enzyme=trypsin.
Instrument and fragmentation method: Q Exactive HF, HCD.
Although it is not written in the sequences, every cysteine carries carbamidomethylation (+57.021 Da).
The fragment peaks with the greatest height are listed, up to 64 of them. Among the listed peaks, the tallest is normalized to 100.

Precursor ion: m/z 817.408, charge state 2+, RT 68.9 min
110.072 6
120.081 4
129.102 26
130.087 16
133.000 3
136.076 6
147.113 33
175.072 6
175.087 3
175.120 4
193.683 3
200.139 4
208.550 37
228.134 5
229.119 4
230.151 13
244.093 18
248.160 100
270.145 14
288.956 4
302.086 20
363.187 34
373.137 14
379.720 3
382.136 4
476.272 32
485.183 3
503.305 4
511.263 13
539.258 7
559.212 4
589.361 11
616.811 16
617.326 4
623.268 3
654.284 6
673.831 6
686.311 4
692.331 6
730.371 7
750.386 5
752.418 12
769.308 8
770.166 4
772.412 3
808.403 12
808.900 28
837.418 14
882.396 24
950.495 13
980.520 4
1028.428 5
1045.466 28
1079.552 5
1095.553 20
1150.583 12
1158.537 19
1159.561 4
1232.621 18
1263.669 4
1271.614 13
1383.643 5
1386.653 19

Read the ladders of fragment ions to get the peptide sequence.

In neutral form, the 2+ precursor at m/z 817.408 has a mass of 1632.801 Da.

For the y series, read from the C-terminus and start from water plus a proton (19.018):
y1 147.113: +128.095 = K
y2 248.160: +101.047 = T
y3 363.187: +115.027 = D
y4 476.272: +113.085 = L/I
y5 589.361: +113.089 = L/I
y6 752.418: +163.057 = Y
y8 980.520: +228.102 = a gap that could be D + L/I, or E + V, or M + P, or N + N
y9 1095.553: +115.033 = D
y10 1232.621: +137.068 = H
What is left from the last y ion to MH+: 401.19 = an unread stretch

b series, read from the N-terminus, beginning at a proton (1.007):
b2 175.072: +174.065 = possibly S + S
b 539.258: +364.186 = an unread stretch
b 654.284: +115.026 = D
b 769.308: +115.024 = D
b 882.396: +113.088 = L/I
b 1045.466: +163.070 = Y
b 1158.537: +113.071 = L/I
b 1271.614: +113.077 = L/I
b 1386.653: +115.039 = D
From the last b ion up to MH+ less water: 229.15 = a gap that could be K + T

Between the cleavages of b 175.072 and y 1232.621, by the precursor mass: 227.12 = a gap that could be A + R, or L/I + N, or Q + V

These singly charged ions give only part of the sequence: <174.065><227.12>HDDLYLLDTK. I and L are not distinguished.

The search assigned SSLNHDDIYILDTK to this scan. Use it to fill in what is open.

SS accounts for the 174.065 gap (calc. 174.064).
LN accounts for the 227.12 gap (calc. 227.127).
Whole peptide: calculated 1632.800 Da, measured 1632.801.

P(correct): 0.99
Fragment annotation: immonium H 110.072, y1-H2O 129.102, y1-NH3 130.087, immonium Y 136.076, y1 147.113, b2 175.072, internal-LN-CO 200.139, internal-LN 228.134, internal-DI 229.119, y2-H2O 230.151, y2 248.160, b3-H2O 270.145, y3 363.187, y4 476.272, a5 511.263, b5 539.258, y5 589.361, y10^2+ 616.811, b6 654.284, y11^2+ 673.831, y12^2+ 730.371, y6 752.418, b7 769.308, parent-H2O^2+ 808.403, parent-NH3^2+ 808.900, b8 882.396, y8 980.520, b9-NH3 1028.428, b9 1045.466, y9 1095.553, b10 1158.537, y10 1232.621, b11 1271.614, b12 1386.653